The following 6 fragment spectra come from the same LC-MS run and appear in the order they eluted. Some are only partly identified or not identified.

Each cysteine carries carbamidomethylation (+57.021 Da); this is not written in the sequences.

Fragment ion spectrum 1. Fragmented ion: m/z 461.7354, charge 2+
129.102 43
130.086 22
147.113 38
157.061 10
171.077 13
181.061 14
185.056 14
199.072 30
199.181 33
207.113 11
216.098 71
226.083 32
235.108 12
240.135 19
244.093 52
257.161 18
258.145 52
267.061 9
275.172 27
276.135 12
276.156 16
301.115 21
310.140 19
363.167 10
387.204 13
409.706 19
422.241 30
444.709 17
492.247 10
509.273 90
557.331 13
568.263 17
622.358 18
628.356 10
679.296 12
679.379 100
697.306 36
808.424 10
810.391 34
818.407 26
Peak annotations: y1 +K (147.113), y2 +Q (275.172), y3 +F (422.241), y4 +S (509.273), y5 +I (622.358), y6 +G (679.379), y7 +E (808.424), b2 +NE (244.093), b3 +G (301.115), y1-H2O (129.102), y1-NH3 (130.086), y2-H2O (257.161), y2-NH3 (258.145), y4-NH3 (492.247), b2-H2O (226.083), a2 (216.098), int(SF-CO) (207.113), int(SF) (235.108), int(FQ) (276.135), int(SFQ) (363.167)
Likeliest peptide: NEGISFQK
ID confidence: 0.99
Alternative assignments: none
PTMs: none; Backbone bonds with an ion: 7 of 7; Residues whose order the peaks leave open: none

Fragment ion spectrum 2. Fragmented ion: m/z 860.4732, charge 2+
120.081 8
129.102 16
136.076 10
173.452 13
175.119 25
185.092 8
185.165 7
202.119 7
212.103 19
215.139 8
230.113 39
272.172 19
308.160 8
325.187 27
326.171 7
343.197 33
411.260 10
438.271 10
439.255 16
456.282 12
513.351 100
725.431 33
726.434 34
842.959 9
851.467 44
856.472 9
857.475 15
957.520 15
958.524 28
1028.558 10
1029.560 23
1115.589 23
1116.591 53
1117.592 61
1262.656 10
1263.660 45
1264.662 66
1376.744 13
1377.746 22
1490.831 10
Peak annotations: y1 +R (175.119), y4 +PIK (513.351), y6 +PD (725.431), y7 +M (856.472), y8 +T (957.520), y9 +A (1028.558), y10 +S (1115.589), y11 +F (1262.656), b2 +QT (230.113), b3 +L (343.197), b4 +L (456.282), b2-H2O (212.103), b3-H2O (325.187), b3-NH3 (326.171), b4-H2O (438.271), b4-NH3 (439.255), a2 (202.119), int(TL) (215.139), imm(F) (120.081), y6 M+1 (726.434), y7 M+1 (857.475), y8 M+1 (958.524), y9 M+1 (1029.560), y10 M+1 (1116.591), y10 M+2 (1117.592), y11 M+1 (1263.660), y11 M+2 (1264.662)
Likeliest peptide: QTLLFSATMPDPIKR selected as M+2
ID confidence: 0.99
Alternative assignments: none
PTMs: none; Backbone bonds with an ion: 10 of 14; Residues whose order the peaks leave open: Q1-T2, P10-D11, P12-K14

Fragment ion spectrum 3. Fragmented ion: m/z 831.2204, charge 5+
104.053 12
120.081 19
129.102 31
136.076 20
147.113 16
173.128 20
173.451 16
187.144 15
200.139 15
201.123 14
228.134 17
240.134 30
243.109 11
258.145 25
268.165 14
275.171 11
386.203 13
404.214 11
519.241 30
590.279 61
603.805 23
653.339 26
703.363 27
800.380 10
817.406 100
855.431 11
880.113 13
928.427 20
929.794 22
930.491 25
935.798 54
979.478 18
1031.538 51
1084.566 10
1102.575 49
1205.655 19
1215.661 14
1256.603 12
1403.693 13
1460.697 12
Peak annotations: y1 +K (147.113), y2 +Q (275.171), y3 +E (404.214), y4 +D (519.241), y5 +A (590.279), y6 +I (703.363), y7 +N (817.406), y8 +I (930.491), y9 +T (1031.538), y10 +A (1102.575), y11 +I (1215.661), b2 +EK (258.145), b11^2 (603.805), b12^2 +V (653.339), b25^3 (935.798), b26^3 +M (979.478), y1-H2O (129.102), y3-H2O (386.203), y7-NH3 (800.380), y10-H2O (1084.566), b2-H2O (240.134), int(IN-CO) (200.139), int(IN) (228.134), int(GQG) (243.109), imm(M) (104.053), imm(Y) (136.076)
Likeliest peptide: EKNVWNAAVGHVPEKQPWYLESGQGMIATINIADEQK selected as M+1
ID confidence: 0.90
Alternative assignments: none
PTMs: none; Backbone bonds with an ion: 15 of 36; Residues whose order the peaks leave open: E1-K2, N3-H11, P13-G25

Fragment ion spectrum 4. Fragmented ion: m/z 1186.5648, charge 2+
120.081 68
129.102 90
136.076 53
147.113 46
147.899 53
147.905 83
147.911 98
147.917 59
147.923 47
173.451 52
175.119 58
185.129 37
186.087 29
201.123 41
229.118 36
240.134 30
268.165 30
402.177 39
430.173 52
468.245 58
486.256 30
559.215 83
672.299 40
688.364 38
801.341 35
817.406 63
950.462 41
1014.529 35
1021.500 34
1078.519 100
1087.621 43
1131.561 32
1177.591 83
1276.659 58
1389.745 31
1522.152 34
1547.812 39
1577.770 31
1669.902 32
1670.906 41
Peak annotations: y1 +R (175.119), y6 (688.364), y7 +E (817.406), y10 +SNL (1131.561), b4-NH3 (430.173), b5-NH3 (559.215), b6-NH3 (672.299), b7-NH3 (801.341), imm(F) (120.081)
Likeliest peptide: QNGFEIEFFQSNLEGEIVDR selected as M+1
ID confidence: 0.55
Alternative assignments: none

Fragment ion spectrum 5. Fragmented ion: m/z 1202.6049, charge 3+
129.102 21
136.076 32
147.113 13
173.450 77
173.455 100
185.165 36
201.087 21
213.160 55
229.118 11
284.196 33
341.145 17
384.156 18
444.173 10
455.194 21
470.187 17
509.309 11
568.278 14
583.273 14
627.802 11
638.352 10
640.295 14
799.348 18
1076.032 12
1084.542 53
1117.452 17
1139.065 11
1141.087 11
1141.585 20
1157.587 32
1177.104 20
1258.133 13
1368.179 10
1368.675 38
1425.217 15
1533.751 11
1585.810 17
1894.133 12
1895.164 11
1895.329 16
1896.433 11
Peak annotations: y1 +K (147.113), y4 +FKS (509.309), y5 +E (638.352), y9 (1157.587), y13 (1585.810), y18^2 (1084.542), y19^2 +L (1141.087), y21^2 +YA (1258.133), y23^2 +GY (1368.179), b2 +IV (213.160), b3 +A (284.196), y1-H2O (129.102), y18-NH3^2 (1076.032), a2 (185.165), int(PDQ) (341.145), int(GYY) (384.156), int(AEQD) (444.173), int(GYYA) (455.194), int(PDQE) (470.187), int(PDQEI) (583.273), imm(Y) (136.076), y19^2 M+1 (1141.585), y23^2 M+1 (1368.675)
Likeliest peptide: IVAEQDTIGYYALPDQEITDLVNYLEEFKSK selected as M+1
ID confidence: 0.90
Alternative assignments: none
PTMs: none; Backbone bonds with an ion: 11 of 30; Residues whose order the peaks leave open: I1-V2, E4-I8, G9-Y10, Y11-A12, P14-I18, T19-V22, N23-E26, F28-S30

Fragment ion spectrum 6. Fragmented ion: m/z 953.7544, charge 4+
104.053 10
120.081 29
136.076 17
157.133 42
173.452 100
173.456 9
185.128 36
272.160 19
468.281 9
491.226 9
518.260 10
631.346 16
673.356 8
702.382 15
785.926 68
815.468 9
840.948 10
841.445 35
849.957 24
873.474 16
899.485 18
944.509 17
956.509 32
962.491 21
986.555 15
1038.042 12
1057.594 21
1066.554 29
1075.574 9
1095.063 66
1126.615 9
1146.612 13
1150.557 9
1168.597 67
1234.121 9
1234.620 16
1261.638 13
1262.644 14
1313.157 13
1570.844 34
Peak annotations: y9 (962.491), y10 +L (1075.574), y11 +A (1146.612), y12 +D (1261.638), y15 +PLV (1570.844), y15^2 (785.926), y16^2 +Q (849.957), y17^2 +V (899.485), y18^2 +N (956.509), y19^2 +Y (1038.042), y20^2 +G (1066.554), y21^2 +G (1095.063), y22^2 +F (1168.597), b2 +AI (185.128), b3 +S (272.160), b5 +PV (468.281), b6 +Y (631.346), b7 +A (702.382), b8 +I (815.468), b9 +E (944.509), b10 +L (1057.594), y16-H2O^2 (840.948), y16-NH3^2 (841.445), a2 (157.133), int(PVYAIE) (673.356), imm(M) (104.053), imm(F) (120.081), imm(Y) (136.076), y12 M+1 (1262.644)
Likeliest peptide: AISPVYAIELLGTM[Oxidation]FGGYNVQPLVDALSSKDEAVAR selected as M+1
ID confidence: 0.90
Alternative assignments: none
PTMs: oxidation on M14; Backbone bonds with an ion: 20 of 35; Residues whose order the peaks leave open: A1-I2, P4-V5, L11-M14, P22-V24, S28-R36

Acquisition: Species in the dataset: Sulfurospirillum multivorans and Sulfurospirillum cavolei NBRC 109482. Conditions of this sample: material: cells; extract: crude extract, short SDS gel cleanup. Digestion of the proteins employed trypsin. Note that the data were acquired on Orbitrap Fusion with HCD fragmentation.